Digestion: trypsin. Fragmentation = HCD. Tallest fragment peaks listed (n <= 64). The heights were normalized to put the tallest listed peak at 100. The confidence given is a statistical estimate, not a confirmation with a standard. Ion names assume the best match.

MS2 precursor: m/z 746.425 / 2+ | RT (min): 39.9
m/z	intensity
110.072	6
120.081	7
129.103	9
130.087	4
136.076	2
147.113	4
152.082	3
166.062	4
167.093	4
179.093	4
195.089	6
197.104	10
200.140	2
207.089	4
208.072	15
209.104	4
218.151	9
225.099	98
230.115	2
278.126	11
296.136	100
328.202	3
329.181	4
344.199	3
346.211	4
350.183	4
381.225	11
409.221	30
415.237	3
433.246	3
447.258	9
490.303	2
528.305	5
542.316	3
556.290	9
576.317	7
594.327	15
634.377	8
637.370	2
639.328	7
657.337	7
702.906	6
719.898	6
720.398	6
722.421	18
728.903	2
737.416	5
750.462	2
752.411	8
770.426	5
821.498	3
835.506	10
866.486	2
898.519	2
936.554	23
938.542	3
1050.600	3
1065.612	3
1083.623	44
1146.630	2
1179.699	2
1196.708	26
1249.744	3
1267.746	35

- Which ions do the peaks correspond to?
  147.11 y1 +K | 218.15 y2 +A | 346.21 y3 +Q | 447.26 y4 +T | 594.33 y5 +F | 722.42 y6 +K | 835.51 y7 +I | 936.55 y8 +T | 1083.62 y9 +F | 542.32 y9^2 | 1196.71 y10 +I | 1267.75 y11 +A | 634.38 y11^2 | 702.91 y12^2 +H | 225.10 b2 +SH | 296.14 b3 +A | 409.22 b4 +I | 556.29 b5 +F | 657.34 b6 +T | 770.43 b7 +I | 898.52 b8 +K | 1146.63 b10 +FT | 129.10 y1-H2O | 130.09 y1-NH3 | 200.14 y2-H2O | 328.20 y3-H2O | 329.18 y3-NH3 | 576.32 y5-H2O | 1065.61 y9-H2O | 1249.74 y11-H2O | 207.09 b2-H2O | 278.13 b3-H2O | 639.33 b6-H2O | 752.41 b7-H2O | 197.10 a2 | 381.23 a4 | 737.42 precursor-H2O^2 | 209.10 int HA | 230.12 int TQ | 433.25 int AIFT | 490.30 int FTIK | 110.07 immonium H | 120.08 immonium F

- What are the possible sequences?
  SHAIFTIKFTQAK, near certain, 99%

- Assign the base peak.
  m/z: 296.136 | Ion: b3 | Description: the first 3 residues (SHA), charge 1+

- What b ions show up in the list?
  b2, b3, b4, b5, b6, b7, b8 and b10.

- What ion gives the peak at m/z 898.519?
  The ion observed at m/z 898.519 is b8. It represents the first 8 residues (SHAIFTIK), charge 1+.